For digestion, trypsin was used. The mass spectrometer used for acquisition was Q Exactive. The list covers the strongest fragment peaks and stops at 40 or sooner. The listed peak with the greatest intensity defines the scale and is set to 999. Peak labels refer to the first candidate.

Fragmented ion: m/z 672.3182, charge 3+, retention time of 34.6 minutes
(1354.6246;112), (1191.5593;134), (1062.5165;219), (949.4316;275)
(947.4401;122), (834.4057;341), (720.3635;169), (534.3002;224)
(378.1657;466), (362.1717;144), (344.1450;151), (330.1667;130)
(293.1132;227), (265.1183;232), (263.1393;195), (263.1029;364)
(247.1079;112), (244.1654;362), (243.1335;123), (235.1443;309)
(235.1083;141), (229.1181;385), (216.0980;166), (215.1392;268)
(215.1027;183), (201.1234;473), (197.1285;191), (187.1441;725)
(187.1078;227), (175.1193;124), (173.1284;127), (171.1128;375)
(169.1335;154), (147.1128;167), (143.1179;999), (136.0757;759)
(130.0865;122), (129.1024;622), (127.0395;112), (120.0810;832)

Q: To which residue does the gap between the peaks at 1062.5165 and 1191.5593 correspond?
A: The distance between the peaks is 129.0428, which fits the residue mass of glutamate (E), 129.0426.

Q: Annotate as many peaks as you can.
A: y1+ = 147.1128 | y5+ = 534.3002 | y7+ = 720.3635 | y8+ = 834.4057 | y9+ = 949.4316 | y10+ = 1062.5165 | y11+ = 1191.5593 | y12+ = 1354.6246 | b2+ = 171.1128 | y1-H2O+ = 129.1024 | y1-NH3+ = 130.0865 | a2+ = 143.1179 | int. DV-CO = 187.1078 | int. VE-CO = 201.1234 | int. DV = 215.1027 | int. EL-CO = 215.1392 | int. VE = 229.1181 | int. FD-CO = 235.1083 | int. EL = 243.1335 | int. FD = 263.1029 | int. EY-CO = 265.1183 | int. EY = 293.1132 | int. DVE = 344.1450 | int. VFD = 362.1717 | immonium F = 120.0810 | immonium Y = 136.0757

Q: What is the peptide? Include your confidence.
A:
1. AVFDVEYELDNGEGSRSK: 99%

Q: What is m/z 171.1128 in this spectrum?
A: The signal at m/z 171.1128 corresponds to b2+, namely the first 2 residues (AV), charge 1+.

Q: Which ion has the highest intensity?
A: That's a2+ at m/z 143.1179, in other words the first 2 residues (AV), charge 1+, minus CO.

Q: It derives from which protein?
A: Cofilin (AA0117_g4037, A0A177DJS2, Alternaria alternata), residues 76 to 93.